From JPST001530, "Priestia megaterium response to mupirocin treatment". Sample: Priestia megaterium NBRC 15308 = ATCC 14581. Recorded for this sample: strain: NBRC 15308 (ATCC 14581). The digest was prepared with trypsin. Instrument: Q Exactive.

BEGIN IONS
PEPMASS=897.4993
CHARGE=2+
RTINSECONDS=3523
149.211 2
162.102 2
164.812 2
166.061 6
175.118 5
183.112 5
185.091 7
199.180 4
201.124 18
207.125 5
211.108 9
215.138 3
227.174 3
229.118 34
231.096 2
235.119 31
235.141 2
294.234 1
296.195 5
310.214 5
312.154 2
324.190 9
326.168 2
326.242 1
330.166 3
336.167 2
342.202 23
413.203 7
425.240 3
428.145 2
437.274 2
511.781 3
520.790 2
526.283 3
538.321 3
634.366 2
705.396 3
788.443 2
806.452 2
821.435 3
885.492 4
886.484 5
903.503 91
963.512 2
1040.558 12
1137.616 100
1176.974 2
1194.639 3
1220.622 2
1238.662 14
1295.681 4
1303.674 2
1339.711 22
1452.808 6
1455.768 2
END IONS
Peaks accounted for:
ion	m/z
y1	175.118
y6	634.366
y7	705.396
y8	806.452
y9	903.503
y10	1040.558
y10^2	520.790
y11	1137.616
y12	1238.662
y13	1339.711
b2	229.118
b3	342.202
y8-H2O	788.443
y9-H2O	885.492
y9-NH3	886.484
y10-H2O^2	511.781
b2-H2O	211.108
b3-H2O	324.190
b4-H2O	437.274
b5-H2O	538.321
a2	201.124
II-CO internal	199.180
PH-CO internal	207.125
IT internal	215.138
II internal	227.174
PH internal	235.119
VII internal	326.242
TPH internal	336.167
Top hit: EVIITTPHPTAAFVAAR (prob. 0.99)
PTMs: none | Monoisotopic mass: 1792.9836 Da | Intensity explained: 83% | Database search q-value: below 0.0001 | Protein's organism: Priestia megaterium | Precursor neutral mass: 1792.984 Da | Order taken from the database: E1-V2, A12-A16